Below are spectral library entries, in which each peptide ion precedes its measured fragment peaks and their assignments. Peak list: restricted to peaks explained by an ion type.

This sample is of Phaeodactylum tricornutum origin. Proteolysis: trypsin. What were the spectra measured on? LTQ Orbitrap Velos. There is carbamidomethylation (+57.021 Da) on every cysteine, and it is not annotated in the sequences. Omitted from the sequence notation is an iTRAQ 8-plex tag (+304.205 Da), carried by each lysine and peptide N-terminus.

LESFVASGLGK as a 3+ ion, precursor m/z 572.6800
143.12 = 9 "internal-VA-CO";
171.11 = 5 "internal-VA";
305.21 = 10 "whole tag";
311.21 = 4 "y(3)++";
418.30 = 15 "b(1)+";
451.32 = 31 "y(1)+";
508.34 = 100 "y(2)+";
547.34 = 13 "b(2)+";
616.36 = 23 "b(3)-H2O+";
621.42 = 18 "y(3)+";
634.37 = 37 "b(3)+";
678.44 = 26 "y(4)+";
753.44 = 10 "a(4)+";
763.42 = 17 "b(4)-H2O+";
765.47 = 24 "y(5)+";
781.44 = 80 "b(4)+";
818.49 = 4 "y(6)-H2O+";
836.51 = 17 "y(6)+";
880.51 = 39 "b(5)+";
951.54 = 16 "b(6)+";
1038.58 = 4 "b(7)+";
1077.58 = 14 "b(8)-H2O+";
1095.59 = 19 "b(8)+"
Match probability: 99%

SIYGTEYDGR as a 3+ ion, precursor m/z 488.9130
102.06 = 12 "Imm-E";
136.08 = 100 "Imm-Y";
175.12 = 42 "y(1)+";
232.14 = 33 "y(2)+";
305.21 = 29 "whole tag";
347.16 = 8 "y(3)+";
390.17 = 11 "y(7)-H2O++";
392.24 = 59 "b(1)+";
487.31 = 12 "b(2)-H2O+";
505.33 = 37 "b(2)+";
510.23 = 21 "y(4)+";
639.27 = 13 "y(5)+";
668.38 = 9 "b(3)+";
779.33 = 40 "y(7)-H2O+";
797.34 = 20 "y(7)+";
942.39 = 24 "y(8)-H2O+"
Match probability: 99%

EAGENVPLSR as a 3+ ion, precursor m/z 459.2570
102.06 = 10 "Imm-E";
175.12 = 18 "y(1)+";
236.65 = 17 "y(4)++";
245.12 = 4 "y(2)-NH3+";
262.15 = 4 "y(2)+";
305.21 = 10 "whole tag";
375.24 = 11 "y(3)+";
434.25 = 29 "b(1)+";
455.26 = 7 "y(4)-NH3+";
472.29 = 100 "y(4)+";
505.29 = 11 "b(2)+";
562.30 = 16 "b(3)+";
571.35 = 6 "y(5)+";
663.36 = 4 "a(4)+";
685.40 = 8 "y(6)+";
691.35 = 24 "b(4)+";
777.40 = 4 "a(5)+";
805.40 = 42 "b(5)+"
Match probability: 99%

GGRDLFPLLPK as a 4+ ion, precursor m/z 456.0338
183.15 = 3 "internal-PL-CO";
211.14 = 2 "internal-PL";
274.69 = 75 "y(2)++";
305.21 = 6 "whole tag";
331.23 = 2 "y(3)++";
345.69 = 2 "b(4)++";
402.23 = 6 "b(5)++";
451.31 = 24 "y(1)+";
475.77 = 76 "b(6)++";
524.30 = 41 "b(7)++";
547.36 = 2 "a(3)+";
548.37 = 62 "y(2)+";
580.84 = 100 "b(8)++";
637.38 = 15 "b(9)++";
661.45 = 1 "y(3)+";
950.53 = 6 "b(6)+";
1132.67 = 1 "a(8)+";
1160.66 = 4 "b(8)+"
Match probability: 99%